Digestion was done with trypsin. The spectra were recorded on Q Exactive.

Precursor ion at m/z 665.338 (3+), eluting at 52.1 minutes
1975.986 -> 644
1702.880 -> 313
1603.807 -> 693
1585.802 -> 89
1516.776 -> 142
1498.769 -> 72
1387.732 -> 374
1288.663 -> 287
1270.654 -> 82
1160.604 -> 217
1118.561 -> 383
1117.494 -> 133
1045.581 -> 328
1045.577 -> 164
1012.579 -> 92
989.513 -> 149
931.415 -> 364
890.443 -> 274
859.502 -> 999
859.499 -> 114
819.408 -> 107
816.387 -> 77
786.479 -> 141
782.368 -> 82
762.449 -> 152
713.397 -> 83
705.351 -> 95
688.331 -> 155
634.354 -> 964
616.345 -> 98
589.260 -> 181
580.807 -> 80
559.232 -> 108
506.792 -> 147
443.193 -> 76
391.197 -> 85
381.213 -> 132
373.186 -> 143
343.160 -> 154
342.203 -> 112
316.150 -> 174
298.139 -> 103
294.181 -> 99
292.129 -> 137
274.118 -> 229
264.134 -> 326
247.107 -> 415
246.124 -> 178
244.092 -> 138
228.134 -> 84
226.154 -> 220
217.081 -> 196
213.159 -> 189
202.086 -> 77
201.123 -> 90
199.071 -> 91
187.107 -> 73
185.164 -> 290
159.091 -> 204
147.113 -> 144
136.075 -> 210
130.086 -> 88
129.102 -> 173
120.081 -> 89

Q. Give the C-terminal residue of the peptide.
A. That is lysine (K).

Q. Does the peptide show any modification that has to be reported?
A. Modifications to report: none.

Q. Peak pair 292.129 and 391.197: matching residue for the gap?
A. Peak-to-peak difference 99.068; matches valine (V), residue mass 99.068.

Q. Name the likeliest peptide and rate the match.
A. QYVSEVQDWPKPGVSFK, probability 99%

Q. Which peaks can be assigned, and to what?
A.
147.113 → y1
294.181 → y2
381.213 → y3
634.354 → y6
762.449 → y7
859.502 → y8
1045.581 → y9
1160.604 → y10
580.807 → y10++
1288.663 → y11
1387.732 → y12
1516.776 → y13
1603.807 → y14
1702.880 → y15
292.129 → b2
391.197 → b3
129.102 → y1-H2O
130.086 → y1-NH3
616.345 → y6-H2O
1270.654 → y11-H2O
1498.769 → y13-H2O
1585.802 → y14-H2O
274.118 → b2-H2O
373.186 → b3-H2O
589.260 → b5-H2O
688.331 → b6-H2O
816.387 → b7-H2O
931.415 → b8-H2O
1117.494 → b9-H2O
264.134 → a2
187.107 → internal VS
199.071 → internal SE-H2O
217.081 → internal SE
226.154 → internal PK
228.134 → internal VQ
244.092 → internal QD
298.139 → internal VSE-H2O
316.150 → internal VSE
343.160 → internal VQD
120.081 → imm. F
136.075 → imm. Y
159.091 → imm. W

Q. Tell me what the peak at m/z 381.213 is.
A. m/z 381.213: y3, the last 3 residues (SFK), charge 1+.

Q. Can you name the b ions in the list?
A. b2 and b3.